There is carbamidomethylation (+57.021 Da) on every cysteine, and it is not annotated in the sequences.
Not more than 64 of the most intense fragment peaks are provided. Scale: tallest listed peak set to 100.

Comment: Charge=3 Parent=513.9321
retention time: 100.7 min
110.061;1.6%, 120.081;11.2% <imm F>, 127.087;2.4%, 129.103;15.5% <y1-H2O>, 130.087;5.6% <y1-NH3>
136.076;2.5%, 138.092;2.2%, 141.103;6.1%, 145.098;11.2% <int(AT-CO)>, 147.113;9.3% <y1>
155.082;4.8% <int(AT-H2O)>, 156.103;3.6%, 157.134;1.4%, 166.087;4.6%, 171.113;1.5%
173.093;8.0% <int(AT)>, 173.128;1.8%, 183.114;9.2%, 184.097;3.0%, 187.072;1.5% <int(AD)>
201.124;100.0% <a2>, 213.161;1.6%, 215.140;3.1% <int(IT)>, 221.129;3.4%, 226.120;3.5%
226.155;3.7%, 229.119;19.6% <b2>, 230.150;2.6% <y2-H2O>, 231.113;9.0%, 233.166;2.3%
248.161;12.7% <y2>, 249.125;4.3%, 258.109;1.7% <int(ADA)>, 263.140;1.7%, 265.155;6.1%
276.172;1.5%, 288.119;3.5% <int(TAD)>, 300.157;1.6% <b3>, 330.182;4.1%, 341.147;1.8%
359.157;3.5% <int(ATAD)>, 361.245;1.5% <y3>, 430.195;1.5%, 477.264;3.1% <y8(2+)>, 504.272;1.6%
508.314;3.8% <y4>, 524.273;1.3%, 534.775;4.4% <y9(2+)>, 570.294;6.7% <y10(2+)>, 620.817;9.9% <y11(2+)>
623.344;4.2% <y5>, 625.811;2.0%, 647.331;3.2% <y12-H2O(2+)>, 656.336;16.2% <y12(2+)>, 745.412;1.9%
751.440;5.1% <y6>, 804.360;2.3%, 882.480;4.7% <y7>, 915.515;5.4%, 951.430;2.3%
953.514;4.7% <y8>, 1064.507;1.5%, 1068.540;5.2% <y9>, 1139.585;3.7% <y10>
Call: DLATADAMKDFITK
Probability correct: 99%
Elemental formula: C67H110N16O23S; Calculated monoisotopic mass: 1538.7650 Da; Matched intensity: 74%; Bonds covered: 12 of 13; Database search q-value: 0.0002; Measured neutral mass: 1538.774 Da; Stretches of unproven order: D1-L2

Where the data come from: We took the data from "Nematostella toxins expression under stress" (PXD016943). Sample species: Nematostella vectensis. The enzyme used for digestion was trypsin. Note that the data were acquired on Q Exactive with HCD fragmentation.